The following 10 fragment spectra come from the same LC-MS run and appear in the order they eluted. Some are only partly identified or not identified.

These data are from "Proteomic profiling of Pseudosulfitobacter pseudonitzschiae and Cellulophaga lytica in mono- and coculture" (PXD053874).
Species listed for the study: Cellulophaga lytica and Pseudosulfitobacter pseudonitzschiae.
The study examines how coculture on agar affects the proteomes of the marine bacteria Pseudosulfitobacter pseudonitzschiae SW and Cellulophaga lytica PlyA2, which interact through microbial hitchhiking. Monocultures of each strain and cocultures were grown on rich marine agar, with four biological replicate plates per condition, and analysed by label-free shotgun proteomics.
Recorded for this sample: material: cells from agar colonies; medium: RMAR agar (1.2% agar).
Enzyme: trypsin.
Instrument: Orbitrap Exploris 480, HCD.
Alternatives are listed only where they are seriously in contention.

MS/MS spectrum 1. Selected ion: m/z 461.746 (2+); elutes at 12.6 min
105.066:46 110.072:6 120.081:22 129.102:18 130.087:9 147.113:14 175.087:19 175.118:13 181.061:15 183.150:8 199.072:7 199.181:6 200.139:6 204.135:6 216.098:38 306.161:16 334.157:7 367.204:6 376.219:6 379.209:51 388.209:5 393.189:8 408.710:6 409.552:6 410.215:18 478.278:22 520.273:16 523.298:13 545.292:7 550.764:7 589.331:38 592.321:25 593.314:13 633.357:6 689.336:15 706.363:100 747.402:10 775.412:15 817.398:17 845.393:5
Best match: FWAENKK, 0.50
Explained peaks:
mz,ion
120.081,Imm-F
129.102,y1-H2O
130.087,y1-NH3
147.113,y1
306.161,a2
334.157,b2
379.209,y6-H2O²⁺
388.209,y6²⁺
589.331,y5
775.412,y6
Probably co-isolated: KSGHIINIGSTAGK (3+), giving y2 204.135, y4 376.219, b4 410.215, y6 520.273, b5 523.298, y7 633.357, y8 747.402

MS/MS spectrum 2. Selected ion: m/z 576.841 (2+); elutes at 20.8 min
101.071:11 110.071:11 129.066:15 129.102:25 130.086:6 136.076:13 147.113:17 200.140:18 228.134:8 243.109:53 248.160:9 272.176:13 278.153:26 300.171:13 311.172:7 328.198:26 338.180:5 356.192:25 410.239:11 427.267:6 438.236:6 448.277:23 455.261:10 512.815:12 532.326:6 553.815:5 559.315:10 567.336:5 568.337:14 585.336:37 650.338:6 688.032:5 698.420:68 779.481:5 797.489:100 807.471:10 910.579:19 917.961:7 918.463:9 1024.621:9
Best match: none found

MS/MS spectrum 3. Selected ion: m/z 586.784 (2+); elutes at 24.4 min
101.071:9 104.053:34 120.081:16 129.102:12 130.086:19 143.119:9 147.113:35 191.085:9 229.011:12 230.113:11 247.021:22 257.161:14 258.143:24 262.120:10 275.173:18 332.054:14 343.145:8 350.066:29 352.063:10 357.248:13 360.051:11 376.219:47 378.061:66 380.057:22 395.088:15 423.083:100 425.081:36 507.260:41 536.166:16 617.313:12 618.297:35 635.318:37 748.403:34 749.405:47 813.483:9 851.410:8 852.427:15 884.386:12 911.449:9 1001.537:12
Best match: none found

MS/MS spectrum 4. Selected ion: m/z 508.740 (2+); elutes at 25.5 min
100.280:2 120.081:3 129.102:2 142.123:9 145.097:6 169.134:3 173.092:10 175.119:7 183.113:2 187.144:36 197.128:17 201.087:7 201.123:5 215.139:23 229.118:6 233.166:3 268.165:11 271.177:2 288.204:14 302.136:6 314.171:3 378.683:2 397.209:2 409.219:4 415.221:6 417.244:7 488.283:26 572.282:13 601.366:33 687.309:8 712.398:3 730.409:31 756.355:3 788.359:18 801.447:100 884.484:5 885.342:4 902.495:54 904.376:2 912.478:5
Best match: LDTDYFSR, 0.90
Explained peaks:
mz,ion
120.081,Imm-F
175.119,y1
201.123,a2
229.118,b2
409.219,y3
572.282,y4
687.309,y5
788.359,y6
Probably co-isolated: ITAELAEIR (2+), giving b2 215.139, y2 288.204, b4 415.221, y3 417.244, y4 488.283, y5 601.366, y6 730.409, y7 801.447, y8 902.495

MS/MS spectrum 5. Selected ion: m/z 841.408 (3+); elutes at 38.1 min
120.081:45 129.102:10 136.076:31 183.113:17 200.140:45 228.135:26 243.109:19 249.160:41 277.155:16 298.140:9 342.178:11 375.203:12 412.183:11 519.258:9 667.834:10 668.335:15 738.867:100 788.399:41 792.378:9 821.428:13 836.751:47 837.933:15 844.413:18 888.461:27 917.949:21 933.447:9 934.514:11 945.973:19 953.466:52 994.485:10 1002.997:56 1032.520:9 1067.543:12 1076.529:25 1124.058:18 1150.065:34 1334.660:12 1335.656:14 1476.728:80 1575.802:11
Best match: not identified

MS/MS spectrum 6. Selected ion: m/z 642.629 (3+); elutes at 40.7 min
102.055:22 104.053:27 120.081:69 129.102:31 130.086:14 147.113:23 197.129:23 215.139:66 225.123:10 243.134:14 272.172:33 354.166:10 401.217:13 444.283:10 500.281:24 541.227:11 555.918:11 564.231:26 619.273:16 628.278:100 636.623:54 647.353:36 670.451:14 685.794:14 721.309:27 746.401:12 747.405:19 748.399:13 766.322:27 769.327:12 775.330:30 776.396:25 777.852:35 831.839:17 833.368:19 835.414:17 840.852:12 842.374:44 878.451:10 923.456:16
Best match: unknown
Some peaks fit a peptide that may have been co-isolated: DGKVTVNFIKNEPSLFEFVEPR (4+), giving y2 272.172, y3 401.217, y4 500.281, y5 647.353, y6 776.396, y7 923.456

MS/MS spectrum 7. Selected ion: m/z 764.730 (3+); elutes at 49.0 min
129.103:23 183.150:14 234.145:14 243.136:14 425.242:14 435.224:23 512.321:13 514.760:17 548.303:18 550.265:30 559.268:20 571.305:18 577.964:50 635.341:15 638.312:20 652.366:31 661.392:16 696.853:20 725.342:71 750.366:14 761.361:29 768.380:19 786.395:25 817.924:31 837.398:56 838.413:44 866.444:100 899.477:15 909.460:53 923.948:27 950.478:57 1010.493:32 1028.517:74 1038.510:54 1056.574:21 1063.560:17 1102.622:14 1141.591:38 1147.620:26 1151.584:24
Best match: unidentified

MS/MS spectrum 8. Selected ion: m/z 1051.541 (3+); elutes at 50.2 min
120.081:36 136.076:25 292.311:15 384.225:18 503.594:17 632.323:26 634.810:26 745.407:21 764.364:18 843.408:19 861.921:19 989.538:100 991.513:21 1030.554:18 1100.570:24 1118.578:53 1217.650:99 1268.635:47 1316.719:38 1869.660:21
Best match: unknown
Some peaks fit a peptide that may have been co-isolated: GINVTEQGQGANVFYSGLVVEPFIDLQEK (3+), giving b4 384.225, y5 632.323, y6 745.407, y9 1118.578, y11 1316.719

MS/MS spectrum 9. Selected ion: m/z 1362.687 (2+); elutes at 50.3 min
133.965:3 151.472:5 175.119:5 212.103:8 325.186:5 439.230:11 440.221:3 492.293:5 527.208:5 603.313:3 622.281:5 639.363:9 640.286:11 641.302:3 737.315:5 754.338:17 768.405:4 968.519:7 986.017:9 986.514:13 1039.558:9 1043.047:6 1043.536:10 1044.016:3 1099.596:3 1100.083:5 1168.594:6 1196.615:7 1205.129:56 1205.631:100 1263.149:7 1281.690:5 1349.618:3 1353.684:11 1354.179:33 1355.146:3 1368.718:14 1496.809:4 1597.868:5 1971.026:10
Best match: not identified

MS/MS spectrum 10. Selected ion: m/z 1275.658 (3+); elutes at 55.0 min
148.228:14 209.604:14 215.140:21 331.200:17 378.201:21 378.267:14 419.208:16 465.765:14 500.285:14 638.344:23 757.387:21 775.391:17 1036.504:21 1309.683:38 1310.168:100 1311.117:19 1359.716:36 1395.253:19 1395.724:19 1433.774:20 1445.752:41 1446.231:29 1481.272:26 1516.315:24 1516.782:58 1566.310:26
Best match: no confident match